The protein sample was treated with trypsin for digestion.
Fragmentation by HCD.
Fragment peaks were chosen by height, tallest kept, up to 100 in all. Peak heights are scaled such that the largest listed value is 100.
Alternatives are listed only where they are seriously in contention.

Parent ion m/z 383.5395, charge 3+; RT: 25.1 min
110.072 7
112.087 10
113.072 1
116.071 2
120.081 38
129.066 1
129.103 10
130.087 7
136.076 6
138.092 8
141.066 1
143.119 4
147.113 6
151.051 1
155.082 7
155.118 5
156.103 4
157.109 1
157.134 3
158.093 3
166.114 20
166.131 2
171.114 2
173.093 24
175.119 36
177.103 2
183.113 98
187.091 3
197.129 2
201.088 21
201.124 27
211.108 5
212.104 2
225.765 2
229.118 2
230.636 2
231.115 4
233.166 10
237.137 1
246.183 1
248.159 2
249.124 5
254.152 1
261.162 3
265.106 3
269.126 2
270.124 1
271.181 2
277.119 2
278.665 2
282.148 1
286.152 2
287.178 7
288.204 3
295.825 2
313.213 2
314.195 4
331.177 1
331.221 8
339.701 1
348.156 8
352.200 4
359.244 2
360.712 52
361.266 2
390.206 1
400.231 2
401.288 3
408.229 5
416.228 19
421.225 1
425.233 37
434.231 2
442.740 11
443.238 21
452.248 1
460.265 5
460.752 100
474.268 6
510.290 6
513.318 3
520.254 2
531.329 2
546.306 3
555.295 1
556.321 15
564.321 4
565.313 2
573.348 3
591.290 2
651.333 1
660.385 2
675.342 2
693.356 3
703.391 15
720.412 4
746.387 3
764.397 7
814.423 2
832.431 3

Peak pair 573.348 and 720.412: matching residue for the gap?
The two peaks differ by 147.064; this matches phenylalanine (F), residue mass 147.068.

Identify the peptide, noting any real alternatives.
EVAEFIERR
Probability: 99%
Not ruled out: -

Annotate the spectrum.
  112.087 imm(R-NH3)
  120.081 imm(F)
  143.119 VA-CO internal
  157.109 y1-H2O+
  158.093 y1-NH3+
  166.114 y2++
  171.114 VA internal
  173.093 AE-CO internal
  175.119 y1+
  201.088 AE internal
  201.124 a2+
  211.108 b2-H2O+
  229.118 b2+
  230.636 y3++
  233.166 FI-CO internal
  249.124 EF-CO internal
  261.162 FI internal
  277.119 EF internal
  278.665 y4-NH3++
  282.148 b3-H2O+
  286.152 ER internal
  287.178 y4++
  313.213 y2-H2O+
  314.195 y2-NH3+
  331.221 y2+
  348.156 AEF internal
  352.200 y5-NH3++
  360.712 y5++
  390.206 EFI internal
  416.228 y6-H2O++
  425.233 y6++
  443.238 y3-NH3+
  460.265 y3+
  460.752 y7++
  510.290 y8++
  546.306 FIER internal
  556.321 y4-NH3+
  573.348 y4+
  703.391 y5-NH3+
  720.412 y5+
  832.431 y6-NH3+